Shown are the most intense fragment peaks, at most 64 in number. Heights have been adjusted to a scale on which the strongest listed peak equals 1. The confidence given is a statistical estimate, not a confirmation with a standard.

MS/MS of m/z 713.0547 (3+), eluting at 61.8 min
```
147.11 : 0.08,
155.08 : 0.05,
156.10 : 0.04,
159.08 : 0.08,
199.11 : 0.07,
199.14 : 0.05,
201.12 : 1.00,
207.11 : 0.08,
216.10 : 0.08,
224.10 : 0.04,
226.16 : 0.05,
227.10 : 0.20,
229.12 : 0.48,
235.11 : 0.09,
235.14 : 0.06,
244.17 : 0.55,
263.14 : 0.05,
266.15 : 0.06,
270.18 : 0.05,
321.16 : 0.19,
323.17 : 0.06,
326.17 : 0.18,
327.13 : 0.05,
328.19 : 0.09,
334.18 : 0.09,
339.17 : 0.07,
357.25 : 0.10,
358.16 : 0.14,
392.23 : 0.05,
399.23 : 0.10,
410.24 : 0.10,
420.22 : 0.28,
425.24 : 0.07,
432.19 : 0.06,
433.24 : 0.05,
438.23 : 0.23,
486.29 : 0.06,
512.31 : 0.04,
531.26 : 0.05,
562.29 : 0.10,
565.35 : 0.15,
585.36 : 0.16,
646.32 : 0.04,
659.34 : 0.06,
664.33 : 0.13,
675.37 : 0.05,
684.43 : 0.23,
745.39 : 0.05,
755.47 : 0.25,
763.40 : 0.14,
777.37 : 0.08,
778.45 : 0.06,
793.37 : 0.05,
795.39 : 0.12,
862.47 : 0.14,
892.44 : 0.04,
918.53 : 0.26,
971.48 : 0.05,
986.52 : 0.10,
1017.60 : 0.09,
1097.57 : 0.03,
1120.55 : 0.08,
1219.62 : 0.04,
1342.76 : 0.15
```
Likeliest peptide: DIEPGPSVPEVVYAVVEIPK
ID confidence: 99%
Modified residues: none
Calculated mass: 2136.1354 Da
Share of listed intensity explained: 71%
Backbone bonds with an ion: 13 of 19
Protein: Inorganic pyrophosphatase (ppa, O26363)
Protein positions: 6-25
Protein's organism: Methanothermobacter thermautotrophicus
Identified fragments: y(1)+ +K (147.11); y(2)+ +P (244.17); y(3)+ +I (357.25); y(4)+ +E (486.29); y(5)+ +V (585.36); y(6)+ +V (684.43); y(7)+ +A (755.47); y(8)+ +Y (918.53); y(9)+ +V (1017.60); y(12)+ +PEV (1342.76); b(2)+ +DI (229.12); b(3)+ +E (358.16); b(8)+ (795.39); b(9)+ +P (892.44); b(11)+ +EV (1120.55); b(12)+ +V (1219.62); y(2)-H2O+ (226.16); b(8)-H2O+ (777.37); a(2)+ (201.12); PG internal (155.08); EP-CO internal (199.11); VV internal (199.14); YA-CO internal (207.11); EP internal (227.10); YA internal (235.11); VY-CO internal (235.14); VY internal (263.14); AVV internal (270.18); VPE internal (326.17); EVV internal (328.19); VYA internal (334.18); PGPS internal (339.17); AVVE internal (399.23); VPEV internal (425.24); VVYA internal (433.24); PGPSV internal (438.23); PEVVYA internal (659.34)

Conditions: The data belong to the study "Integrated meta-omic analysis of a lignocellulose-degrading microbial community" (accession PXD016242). Experimental condition: organism: SEM1b microbial consortium (Ruminiclostridium thermocellum, Coprothermobacter proteolyticus, Methanothermobacter thermautotrophicus and others); material: cells from culture; medium: spruce cellulose medium; time: 13 h. Protease used: trypsin. Tandem mass spectra were obtained on Q Exactive by means of HCD fragmentation.